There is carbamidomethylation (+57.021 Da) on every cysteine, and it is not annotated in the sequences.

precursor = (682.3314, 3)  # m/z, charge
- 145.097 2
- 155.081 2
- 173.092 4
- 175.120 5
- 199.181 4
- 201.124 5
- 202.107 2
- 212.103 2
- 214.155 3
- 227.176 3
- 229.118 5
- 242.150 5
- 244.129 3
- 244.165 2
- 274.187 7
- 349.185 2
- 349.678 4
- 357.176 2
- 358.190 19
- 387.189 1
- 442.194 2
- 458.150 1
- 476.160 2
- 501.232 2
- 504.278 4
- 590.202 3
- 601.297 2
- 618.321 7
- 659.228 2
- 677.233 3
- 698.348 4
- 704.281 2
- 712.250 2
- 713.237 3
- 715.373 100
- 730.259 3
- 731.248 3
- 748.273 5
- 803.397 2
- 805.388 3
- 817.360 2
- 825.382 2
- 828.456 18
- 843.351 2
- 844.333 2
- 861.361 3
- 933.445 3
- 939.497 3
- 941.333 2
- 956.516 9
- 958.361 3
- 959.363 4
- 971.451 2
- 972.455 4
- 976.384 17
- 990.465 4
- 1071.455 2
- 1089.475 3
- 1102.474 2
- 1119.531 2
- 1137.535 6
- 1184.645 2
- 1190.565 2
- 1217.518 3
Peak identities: 175.120 y1; 274.187 y2; 504.278 y4; 618.321 y5; 715.373 y6; 358.190 y6^2+; 828.456 y7; 956.516 y8; 476.160 b5; 590.202 b6; 677.233 b7; 748.273 b8; 861.361 b9; 976.384 b10; 1089.475 b11; 1217.518 b12; 244.129 y4-NH3^2+; 601.297 y5-NH3; 698.348 y6-NH3; 349.185 y6-H2O^2+; 349.678 y6-NH3^2+; 939.497 y8-NH3; 458.150 b5-H2O; 659.228 b7-H2O; 730.259 b8-H2O; 731.248 b8-NH3; 843.351 b9-H2O; 844.333 b9-NH3; 959.363 b10-NH3; 1071.455 b11-H2O; 201.124 internal-LD-CO; 212.103 internal-PN; 214.155 internal-IQ-CO; 229.118 internal-LD; 242.150 internal-IQ; 357.176 internal-DIQ; 387.189 internal-SALD; 442.194 internal-PNTE
Ranking:
  SSDGENSALDIQIPNTEVR (confident)
Mods: none
Formula: C83H137N25O35
Calculated mass: 2043.9709 Da
Precursor mass error: +0.7 ppm
Matched intensity: 80%
Backbone bonds with an ion: 13 of 18
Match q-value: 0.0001
Neutral mass: 2043.972 Da

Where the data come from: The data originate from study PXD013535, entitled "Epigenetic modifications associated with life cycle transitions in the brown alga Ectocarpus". Sample species: Ectocarpus siliculosus. Conditions of this sample: strain: Ec32; material: histones from isolated nuclei; extract: acid-extracted histones, SDS-PAGE gel band, protease digest. Protein cleavage by trypsin. Measured on Q Exactive HF-X (HCD).